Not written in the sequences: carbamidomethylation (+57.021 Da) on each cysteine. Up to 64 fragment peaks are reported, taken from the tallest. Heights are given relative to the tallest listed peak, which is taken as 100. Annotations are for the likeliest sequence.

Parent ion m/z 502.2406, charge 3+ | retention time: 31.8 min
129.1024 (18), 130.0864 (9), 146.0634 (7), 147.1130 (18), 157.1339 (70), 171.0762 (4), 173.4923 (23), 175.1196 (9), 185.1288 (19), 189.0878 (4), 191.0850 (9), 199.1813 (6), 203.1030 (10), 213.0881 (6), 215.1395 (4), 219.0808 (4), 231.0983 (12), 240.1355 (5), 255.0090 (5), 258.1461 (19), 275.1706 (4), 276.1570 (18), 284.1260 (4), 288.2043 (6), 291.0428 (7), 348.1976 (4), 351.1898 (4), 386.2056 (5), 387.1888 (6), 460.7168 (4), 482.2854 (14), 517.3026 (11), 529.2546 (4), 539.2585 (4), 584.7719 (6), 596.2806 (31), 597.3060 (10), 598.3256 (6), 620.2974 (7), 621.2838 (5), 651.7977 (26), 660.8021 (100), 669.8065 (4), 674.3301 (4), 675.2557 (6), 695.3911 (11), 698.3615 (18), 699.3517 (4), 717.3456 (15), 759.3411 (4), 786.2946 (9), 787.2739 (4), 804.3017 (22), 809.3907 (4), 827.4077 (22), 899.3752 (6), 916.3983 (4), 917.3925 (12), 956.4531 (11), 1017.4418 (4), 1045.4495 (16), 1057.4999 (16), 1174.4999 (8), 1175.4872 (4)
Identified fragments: 129.1024 [y1-H2O], 130.0864 [y1-NH3], 147.1130 [y1], 157.1339 [a2], 185.1288 [b2], 258.1461 [y2-H2O], 276.1570 [y2], 386.2056 [y3-H2O], 387.1888 [y3-NH3], 517.3026 [y4], 539.2585 [y8++], 596.2806 [y9++], 651.7977 [y10-H2O++], 660.8021 [y10++], 717.3456 [y11++]
Sequence: ALENCREDLQEK
Confidence in the match: near certain, 99%
Alternative assignments: none close
Elemental formula: C60H101N19O24S; Theoretical neutral mass: 1503.6988 Da; Error: +0.8 ppm; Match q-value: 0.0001; Protein: Carbonyl reductase [NADPH] 3 (Cbr3, Q8K354); Protein's organism: Mus musculus; Measured neutral mass: 1503.700 Da; Residues the ladder does not order: C5-D8, L9-Q10
Apparently also in the isolation window: MSTETEETDGHLR (3+, m/z 502.56): 175.1196 [y1], 219.0808 [b2], 288.2043 [y2], 482.2854 [y4], 698.3615 [y6], 827.4077 [y7], 956.4531 [y8], 1057.4999 [y9]

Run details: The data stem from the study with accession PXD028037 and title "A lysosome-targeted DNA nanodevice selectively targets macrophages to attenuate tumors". organism=Mus musculus. Cells lysed in 4% sodium deoxycholate, reduced with DTT, alkylated with iodoacetamide, trypsin digested overnight, SDC removed by TFA precipitation, desalted on Oasis HLB µElution plate; LC-MS/MS on Orbitrap Fusion Lumos. Enzymatic digestion was performed using trypsin. The peptide ions were fragmented by HCD; the mass spectrometer was Orbitrap Fusion Lumos.